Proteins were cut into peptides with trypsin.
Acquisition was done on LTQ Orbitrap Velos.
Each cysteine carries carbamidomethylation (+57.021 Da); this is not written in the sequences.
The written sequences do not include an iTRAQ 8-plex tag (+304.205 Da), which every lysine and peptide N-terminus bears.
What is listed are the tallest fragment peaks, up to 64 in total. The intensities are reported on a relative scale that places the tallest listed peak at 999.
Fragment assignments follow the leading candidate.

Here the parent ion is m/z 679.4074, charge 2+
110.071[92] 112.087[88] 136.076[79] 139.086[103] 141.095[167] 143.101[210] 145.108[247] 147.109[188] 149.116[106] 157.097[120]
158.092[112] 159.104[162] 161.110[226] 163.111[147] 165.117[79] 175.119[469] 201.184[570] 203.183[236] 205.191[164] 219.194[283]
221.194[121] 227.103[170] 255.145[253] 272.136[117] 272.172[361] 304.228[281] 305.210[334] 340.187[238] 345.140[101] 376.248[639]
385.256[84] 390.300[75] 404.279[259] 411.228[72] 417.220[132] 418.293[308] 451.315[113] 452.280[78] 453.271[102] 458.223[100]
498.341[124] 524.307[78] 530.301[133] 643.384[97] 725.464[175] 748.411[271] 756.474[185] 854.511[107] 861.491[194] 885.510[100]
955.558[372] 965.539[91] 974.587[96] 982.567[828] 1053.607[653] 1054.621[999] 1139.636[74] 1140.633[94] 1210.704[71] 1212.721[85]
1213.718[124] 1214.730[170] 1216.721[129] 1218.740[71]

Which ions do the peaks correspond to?
mz,ion
175.119,y1 +R
417.220,y4 +GAN
530.301,y5 +L
643.384,y6 +L
756.474,y7 +L
885.510,y8 +E
982.567,y9 +P
376.248,b1 +A
158.092,y1-NH3
272.136,y2-NH3
965.539,y9-NH3
340.187,PEL internal
453.271,PELL internal
112.087,imm R-NH3
305.210,tag ion

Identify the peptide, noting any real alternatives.
APELLLGANR
Est. probability: 99%
Alternatives: none close

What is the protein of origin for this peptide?
Cyclin-dependent kinase 2 homolog (hCDK3, B7FUX2), residues 173 to 182.

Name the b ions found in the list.
b1.

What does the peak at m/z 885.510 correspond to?
That's y8 at m/z 885.510, in other words the last 8 residues (ELLLGANR), charge 1+.